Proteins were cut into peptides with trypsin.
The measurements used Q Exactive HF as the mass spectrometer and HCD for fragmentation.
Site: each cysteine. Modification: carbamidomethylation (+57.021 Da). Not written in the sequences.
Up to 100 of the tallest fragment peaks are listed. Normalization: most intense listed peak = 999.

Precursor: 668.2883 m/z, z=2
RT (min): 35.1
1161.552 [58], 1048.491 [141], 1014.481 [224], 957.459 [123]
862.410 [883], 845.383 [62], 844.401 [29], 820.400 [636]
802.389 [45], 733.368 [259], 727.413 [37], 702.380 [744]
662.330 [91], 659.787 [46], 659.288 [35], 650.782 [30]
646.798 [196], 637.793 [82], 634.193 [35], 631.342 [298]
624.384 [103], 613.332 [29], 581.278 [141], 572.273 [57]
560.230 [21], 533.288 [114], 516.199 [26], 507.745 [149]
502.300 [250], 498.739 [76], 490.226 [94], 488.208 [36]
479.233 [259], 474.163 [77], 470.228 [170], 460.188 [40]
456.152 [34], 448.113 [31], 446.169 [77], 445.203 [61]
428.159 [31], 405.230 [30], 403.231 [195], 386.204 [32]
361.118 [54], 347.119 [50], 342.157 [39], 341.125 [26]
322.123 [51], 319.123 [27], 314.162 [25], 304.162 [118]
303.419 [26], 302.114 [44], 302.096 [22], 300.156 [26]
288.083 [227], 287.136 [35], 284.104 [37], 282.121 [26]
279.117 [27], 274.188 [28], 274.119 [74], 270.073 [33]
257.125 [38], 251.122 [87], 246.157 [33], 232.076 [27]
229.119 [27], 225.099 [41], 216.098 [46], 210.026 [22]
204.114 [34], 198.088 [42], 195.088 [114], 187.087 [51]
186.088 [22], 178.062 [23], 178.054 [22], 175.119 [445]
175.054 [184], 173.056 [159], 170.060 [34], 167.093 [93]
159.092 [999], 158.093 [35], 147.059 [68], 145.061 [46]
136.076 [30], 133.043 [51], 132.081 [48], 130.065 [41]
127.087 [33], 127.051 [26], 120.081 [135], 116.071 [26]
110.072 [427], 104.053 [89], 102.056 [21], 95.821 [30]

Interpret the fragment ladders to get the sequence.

Precursor: m/z 668.2883; charge: 2+; neutral mass: 1334.562 Da.

From the C-terminus, the y series, with water plus one proton (19.018) as its origin:
y1 175.119: +156.101 = R
y2 304.162: +129.043 = E
y3 403.231: +99.069 = V
y4 502.300: +99.069 = V
y5 631.342: +129.042 = E
y6 702.380: +71.038 = A
y7 862.410: +160.030 = C(+57.02)
y8 1048.491: +186.081 = W
Going from the last y ion to the whole peptide (MH+): 287.08 = a stretch of undetermined residues

b ladder, starting at 1.007 for a proton, read from the N-terminus:
b2 173.056: +172.049 = maybe D + G; order not shown
b3 288.083: +115.027 = D
b4 474.163: +186.080 = W
b5 634.193: +160.030 = C(+57.02)

Together the steps give [gap 172.049]DWCAEVVER, with each open stretch written as its mass.

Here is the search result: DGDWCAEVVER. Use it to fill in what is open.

The gap of 172.049 is DG, calculated 172.048.
Calculated mass 1334.556 Da; observed 1334.562 Da.

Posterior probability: 0.99
Peak assignments:
175.119 y1
304.162 y2
403.231 y3
502.300 y4
631.342 y5
702.380 y6
862.410 y7
1048.491 y8
173.056 b2
288.083 b3
474.163 b4
634.193 b5
158.093 y1-NH3
287.136 y2-NH3
386.204 y3-NH3
613.332 y5-H2O
844.401 y7-H2O
845.383 y7-NH3
270.073 b3-H2O
456.152 b4-H2O
145.061 a2
446.169 a4
659.288 prec-H2O 2+
229.119 internal EV
232.076 internal CA
274.119 internal DW-CO
300.156 internal AEV
302.114 internal DW
319.123 internal WC-CO
347.119 internal WC
361.118 internal CAE
460.188 internal CAEV
102.056 immonium E
133.043 immonium C(cam)
159.092 immonium W
659.787 prec-H2O 2+ iso1